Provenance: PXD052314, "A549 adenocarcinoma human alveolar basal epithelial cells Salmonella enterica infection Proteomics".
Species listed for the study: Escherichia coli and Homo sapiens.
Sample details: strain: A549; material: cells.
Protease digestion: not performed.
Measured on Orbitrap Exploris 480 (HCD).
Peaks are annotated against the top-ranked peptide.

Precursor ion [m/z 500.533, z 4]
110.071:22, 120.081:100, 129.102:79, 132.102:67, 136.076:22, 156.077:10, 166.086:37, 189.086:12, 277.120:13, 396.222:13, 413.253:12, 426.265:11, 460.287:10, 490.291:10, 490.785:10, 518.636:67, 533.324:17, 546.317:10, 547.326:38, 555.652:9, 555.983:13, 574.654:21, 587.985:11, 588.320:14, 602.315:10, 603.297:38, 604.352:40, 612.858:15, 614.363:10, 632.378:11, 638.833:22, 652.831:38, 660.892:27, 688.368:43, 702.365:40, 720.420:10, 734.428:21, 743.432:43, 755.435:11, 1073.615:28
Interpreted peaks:
y1 132.102
b4 413.253
b9^2 490.785
b10^2 547.326
b12^2 632.378
b13^2 660.892
b14^2 734.428
b4-NH3 396.222
imm. F 120.081
Suggested sequence: KNGIPSNRIILGGFSQGGAL
Chance of being right: 90%
Matched intensity: 29%
Bond coverage: 7 of 19
Taxon: Homo sapiens
Neutral mass: 1998.103 Da
Order taken from the database: K1-I4, P5-I9, L11-G12, S15-A19